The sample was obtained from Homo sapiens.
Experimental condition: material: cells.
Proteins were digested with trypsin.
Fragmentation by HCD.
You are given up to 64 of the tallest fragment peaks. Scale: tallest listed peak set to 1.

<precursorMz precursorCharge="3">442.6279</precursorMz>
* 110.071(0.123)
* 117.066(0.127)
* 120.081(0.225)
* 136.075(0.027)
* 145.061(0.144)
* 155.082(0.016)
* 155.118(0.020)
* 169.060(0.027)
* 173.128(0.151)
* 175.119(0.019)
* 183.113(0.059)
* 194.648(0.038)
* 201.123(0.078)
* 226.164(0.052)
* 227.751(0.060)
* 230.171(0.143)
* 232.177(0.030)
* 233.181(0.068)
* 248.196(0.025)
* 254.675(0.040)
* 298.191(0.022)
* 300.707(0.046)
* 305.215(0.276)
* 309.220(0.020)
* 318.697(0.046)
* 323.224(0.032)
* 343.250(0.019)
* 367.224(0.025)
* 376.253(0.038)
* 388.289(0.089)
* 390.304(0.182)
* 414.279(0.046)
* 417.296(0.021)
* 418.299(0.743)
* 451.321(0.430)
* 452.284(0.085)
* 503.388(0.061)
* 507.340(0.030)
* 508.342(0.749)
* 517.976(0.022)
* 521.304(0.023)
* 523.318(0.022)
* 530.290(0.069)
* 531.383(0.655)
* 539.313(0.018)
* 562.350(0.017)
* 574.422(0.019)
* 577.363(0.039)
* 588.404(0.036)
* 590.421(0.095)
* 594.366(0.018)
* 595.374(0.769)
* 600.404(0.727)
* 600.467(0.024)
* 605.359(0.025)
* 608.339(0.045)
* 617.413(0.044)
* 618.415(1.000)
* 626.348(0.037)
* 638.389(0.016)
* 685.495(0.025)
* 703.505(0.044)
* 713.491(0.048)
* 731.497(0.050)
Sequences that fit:
#1 (+304.21)-LLSISGK(+304.21) - 0.40
#2 (+304.21)-LLSLSGK(+304.21) - 0.40
#3 (+304.21)-ILSLSGK(+304.21) - 0.15
Measured neutral mass: 1324.862 Da
Peak annotations for the first candidate: b3 at 618.415, y3 at 595.374, y2 at 508.342, b1 at 418.299, b3-H2O at 600.404, b2 at 531.383, y1 at 451.321, whole tag at 305.215, a1 at 390.304, int(LS-CO) at 173.128, int(SG) at 145.061, int(SG-CO) at 117.066, a3 at 590.421, int(LS) at 201.123, a2 at 503.388, int(LS-H2O) at 183.113, y1(2+) at 226.164, b4 at 731.497, b4-H2O at 713.491, a4 at 703.505, y2(2+) at 254.675, y3-H2O at 577.363, y3(2+) at 298.191